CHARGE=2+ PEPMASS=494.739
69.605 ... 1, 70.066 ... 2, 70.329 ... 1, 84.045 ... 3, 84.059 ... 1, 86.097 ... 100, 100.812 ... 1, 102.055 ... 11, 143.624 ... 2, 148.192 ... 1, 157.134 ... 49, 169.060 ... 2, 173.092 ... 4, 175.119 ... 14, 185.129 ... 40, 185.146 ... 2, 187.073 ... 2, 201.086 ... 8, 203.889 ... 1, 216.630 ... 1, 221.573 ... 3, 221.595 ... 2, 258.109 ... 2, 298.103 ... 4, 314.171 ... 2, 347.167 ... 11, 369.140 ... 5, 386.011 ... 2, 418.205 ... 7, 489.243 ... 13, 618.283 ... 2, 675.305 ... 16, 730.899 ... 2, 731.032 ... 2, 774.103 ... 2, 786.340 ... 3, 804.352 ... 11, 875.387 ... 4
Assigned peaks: 84.045 imm(E-H2O), 86.097 imm(L/I), 102.055 imm(E), 157.134 a2, 169.060 EG-H2O internal, 173.092 AE-CO internal, 175.119 y1, 185.129 b2, 187.073 EG internal, 201.086 AE internal, 258.109 AEG internal, 314.171 b3, 347.167 y3, 418.205 y4, 489.243 y5, 618.283 y6, 675.305 y7, 786.340 y8-H2O, 804.352 y8, 875.387 y9
Sequences that fit:
- LAEGEAAGDR: very strong, 99%
Mods: none | Theoretical neutral mass: 987.4621 Da | Matched intensity: 90% | Bonds covered: 8 of 9 | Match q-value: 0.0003 | Protein match: Uncharacterized protein (CHLRE_12g530934v5, A8IVZ1) | Protein positions: 58-67 | Observed mass: 987.463 Da

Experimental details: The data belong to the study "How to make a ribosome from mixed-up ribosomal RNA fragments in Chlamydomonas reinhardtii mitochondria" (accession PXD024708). The sample originates from Chlamydomonas reinhardtii. Proteolysis: trypsin. MS instrument: Q Exactive.